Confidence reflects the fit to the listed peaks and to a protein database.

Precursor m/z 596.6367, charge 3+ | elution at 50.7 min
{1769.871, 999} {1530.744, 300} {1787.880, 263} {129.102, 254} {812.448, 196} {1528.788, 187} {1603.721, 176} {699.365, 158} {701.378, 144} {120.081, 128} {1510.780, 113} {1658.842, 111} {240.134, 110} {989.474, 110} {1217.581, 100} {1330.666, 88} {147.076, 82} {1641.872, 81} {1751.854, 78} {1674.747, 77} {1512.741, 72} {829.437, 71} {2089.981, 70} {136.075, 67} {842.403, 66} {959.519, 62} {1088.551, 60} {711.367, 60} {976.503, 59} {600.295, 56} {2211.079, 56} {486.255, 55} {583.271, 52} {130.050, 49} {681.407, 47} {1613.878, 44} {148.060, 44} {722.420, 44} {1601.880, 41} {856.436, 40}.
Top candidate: EKEAIEVFMKSSFKD
Est. probability: 0.99
Molecular formula: C80H126N18O26S | Calculated monoisotopic mass: 1786.8811 Da | Error: +4.0 ppm | Bonds covered: 9 of 14 | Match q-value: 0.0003
Fragment annotation:
120.08 → immonium F
240.13 → b2-H2O
583.27 → y5
600.30 → y10-H2O^2
711.37 → y6
842.40 → y7
989.47 → y8
1088.55 → y9
1217.58 → y10
1330.67 → y11
1512.74 → y13-H2O
1530.74 → y13
1658.84 → y14
1787.88 → precursor

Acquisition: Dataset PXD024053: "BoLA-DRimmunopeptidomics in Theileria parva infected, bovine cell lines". Taxon: Bos taurus. Data were acquired on peptides that had not been treated with a protease.